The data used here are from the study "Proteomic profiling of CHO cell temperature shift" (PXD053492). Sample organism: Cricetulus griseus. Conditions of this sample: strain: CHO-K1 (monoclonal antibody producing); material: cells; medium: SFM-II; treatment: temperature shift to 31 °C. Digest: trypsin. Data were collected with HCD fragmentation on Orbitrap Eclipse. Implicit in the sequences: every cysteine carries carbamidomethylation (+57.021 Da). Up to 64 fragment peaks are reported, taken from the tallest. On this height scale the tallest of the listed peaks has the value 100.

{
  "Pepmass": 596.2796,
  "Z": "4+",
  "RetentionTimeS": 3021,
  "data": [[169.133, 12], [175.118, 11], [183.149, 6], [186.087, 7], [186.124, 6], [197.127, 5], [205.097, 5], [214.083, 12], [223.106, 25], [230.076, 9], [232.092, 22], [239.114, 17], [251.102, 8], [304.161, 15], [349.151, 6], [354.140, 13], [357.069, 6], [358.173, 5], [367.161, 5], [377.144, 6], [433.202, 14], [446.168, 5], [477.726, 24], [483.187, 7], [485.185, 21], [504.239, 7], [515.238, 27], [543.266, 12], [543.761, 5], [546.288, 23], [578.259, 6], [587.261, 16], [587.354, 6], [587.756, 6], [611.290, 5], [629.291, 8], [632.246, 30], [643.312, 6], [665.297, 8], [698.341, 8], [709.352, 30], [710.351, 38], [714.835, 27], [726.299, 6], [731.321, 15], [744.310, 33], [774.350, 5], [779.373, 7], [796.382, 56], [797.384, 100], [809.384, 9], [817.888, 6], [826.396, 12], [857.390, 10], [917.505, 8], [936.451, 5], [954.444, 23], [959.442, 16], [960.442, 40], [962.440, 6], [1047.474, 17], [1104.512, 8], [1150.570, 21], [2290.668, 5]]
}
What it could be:
- THDMFVSDNGKPVPLDEESHK	99%
Mods: none | Formula: C102H156N28O36S | Calculated monoisotopic mass: 2381.0958 Da | Mass error: -2.7 ppm | Matched intensity: 30% | Backbone bonds with an ion: 11 of 20 | Precursor neutral mass: 2381.089 Da | Residues whose order the peaks leave open: T1-H2, S7-K11, E17-K21
Fragment annotation:
| m/z | ion |
|---|---|
| 629.291 | y5 |
| 744.310 | y6 +D |
| 857.390 | y7 +L |
| 954.444 | y8 +P |
| 477.726 | y8++ |
| 1150.570 | y10 +PV |
| 826.396 | y15++ |
| 239.114 | b2 +TH |
| 354.140 | b3 +D |
| 485.185 | b4 +M |
| 632.246 | b5 +F |
| 731.321 | b6 +V |
| 665.297 | b12++ |
| 714.835 | b13++ +V |
| 611.290 | y5-H2O |
| 726.299 | y6-H2O |
| 936.451 | y8-H2O |
| 817.888 | y15-NH3++ |
Probable co-eluting peptide: SGSYSYLEER (2+), giving y1 175.118, b3 232.092, y2 304.161, y3 433.202, y4 546.288, y5 709.352, y6 796.382, y7 959.442